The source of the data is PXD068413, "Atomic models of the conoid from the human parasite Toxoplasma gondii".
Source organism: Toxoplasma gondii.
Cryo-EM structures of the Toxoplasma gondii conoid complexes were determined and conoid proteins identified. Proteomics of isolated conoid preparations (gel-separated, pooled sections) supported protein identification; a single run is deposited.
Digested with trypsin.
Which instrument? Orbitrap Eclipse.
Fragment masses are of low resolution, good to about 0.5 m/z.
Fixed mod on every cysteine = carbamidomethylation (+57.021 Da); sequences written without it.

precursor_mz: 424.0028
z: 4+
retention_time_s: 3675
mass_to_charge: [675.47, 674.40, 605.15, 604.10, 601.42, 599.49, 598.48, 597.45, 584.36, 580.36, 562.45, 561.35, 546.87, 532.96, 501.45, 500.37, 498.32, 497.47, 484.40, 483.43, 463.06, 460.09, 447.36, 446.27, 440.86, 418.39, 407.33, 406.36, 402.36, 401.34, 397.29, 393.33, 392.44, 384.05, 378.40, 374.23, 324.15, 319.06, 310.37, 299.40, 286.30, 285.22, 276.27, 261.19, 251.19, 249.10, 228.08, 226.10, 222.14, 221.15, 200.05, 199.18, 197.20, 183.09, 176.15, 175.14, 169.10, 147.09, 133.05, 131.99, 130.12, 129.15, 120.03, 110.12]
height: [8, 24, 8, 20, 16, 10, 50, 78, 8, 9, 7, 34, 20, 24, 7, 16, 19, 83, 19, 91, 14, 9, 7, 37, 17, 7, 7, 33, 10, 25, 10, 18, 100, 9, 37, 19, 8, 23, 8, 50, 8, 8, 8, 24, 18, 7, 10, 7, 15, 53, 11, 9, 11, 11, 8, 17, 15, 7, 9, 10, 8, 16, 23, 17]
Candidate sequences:
1. REPRPFPIVNILNK [confident]
PTMs: none
Elemental formula: C78H129N23O19
Theoretical neutral mass: 1691.9835 Da
Precursor mass error: -0.8 ppm
Share of listed intensity explained: 27%
Cleavages seen: 8 of 13
Protein: Bifunctional dihydrofolate reductase-thymidylate synthase (Q07422)
Residues: 566-579
Organism: Toxoplasma gondii
Measured neutral mass: 1691.982 Da
Order not fixed by the main ion series: R1-E2, P3-F6, P7-I8
Matched peaks: y1 at 147.09; y2 at 261.19; y3 at 374.23; y5 at 601.42; b2 at 286.30; b6++ at 392.44; b8++ at 497.47; b9++ at 546.87; b10++ at 604.10; y5-NH3 at 584.36; a1 or y1-H2O at 129.15; b7++ or b11+++ at 440.86; imm F at 120.03